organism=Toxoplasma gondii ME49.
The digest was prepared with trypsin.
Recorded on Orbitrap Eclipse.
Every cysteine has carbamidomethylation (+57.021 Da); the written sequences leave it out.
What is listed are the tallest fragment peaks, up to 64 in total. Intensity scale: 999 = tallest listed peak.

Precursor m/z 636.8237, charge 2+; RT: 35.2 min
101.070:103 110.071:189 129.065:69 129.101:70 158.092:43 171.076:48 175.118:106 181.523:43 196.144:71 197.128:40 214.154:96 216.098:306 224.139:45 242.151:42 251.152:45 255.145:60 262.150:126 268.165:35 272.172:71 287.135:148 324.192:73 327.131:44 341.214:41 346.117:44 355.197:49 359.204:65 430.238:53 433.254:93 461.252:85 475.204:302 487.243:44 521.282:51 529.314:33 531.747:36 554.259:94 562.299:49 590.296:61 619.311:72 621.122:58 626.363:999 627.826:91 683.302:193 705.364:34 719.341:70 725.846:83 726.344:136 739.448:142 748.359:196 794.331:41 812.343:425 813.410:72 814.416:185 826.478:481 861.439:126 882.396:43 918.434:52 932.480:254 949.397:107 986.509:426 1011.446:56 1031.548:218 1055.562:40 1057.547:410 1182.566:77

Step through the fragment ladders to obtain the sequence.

Precursor at m/z 636.8237 and 2+, hence neutral mass 1271.633 Da.

The y-ion series, read from the C-terminus, with a start of 19.018 (water plus a proton):
y1 175.118: +156.100 = R
y2 272.172: +97.054 = P
y3 359.204: +87.032 = S
y4 430.238: +71.034 = A
y5 529.314: +99.076 = V
y6 626.363: +97.049 = P
y7 739.448: +113.085 = L/I
y8 826.478: +87.030 = S
y9 986.509: +160.031 = C(+57.02)
y10 1057.547: +71.038 = A
From: last y ion; to: whole peptide (MH+); difference: 215.09 = maybe N + T, or Q + S; order not shown

Series: b; read from: N-terminus; start: a proton (1.007):
b2 216.098: +215.091 = maybe N + T, or Q + S; order not shown
b3 287.135: +71.037 = A

Result: <215.091>ACSLPVASPR, incomplete where a mass is shown. L stands for leucine or isoleucine, which have the same mass.

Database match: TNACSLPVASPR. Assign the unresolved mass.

The gap of 215.091 is TN, calculated 215.091.
Total: 1271.629 Da calculated, 1271.633 Da from the precursor.

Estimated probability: 99%
Matched peaks: {"y1": 175.118, "y2": 272.172, "y3": 359.204, "y4": 430.238, "y5": 529.314, "y6": 626.363, "y7": 739.448, "y8": 826.478, "y9": 986.509, "y10": 1057.547, "b2": 216.098, "b3": 287.135, "y1-NH3": 158.092, "y2-NH3": 255.145, "int. PV": 197.128, "int. PVA": 268.165, "int. NAC": 346.117, "int. PVAS": 355.197}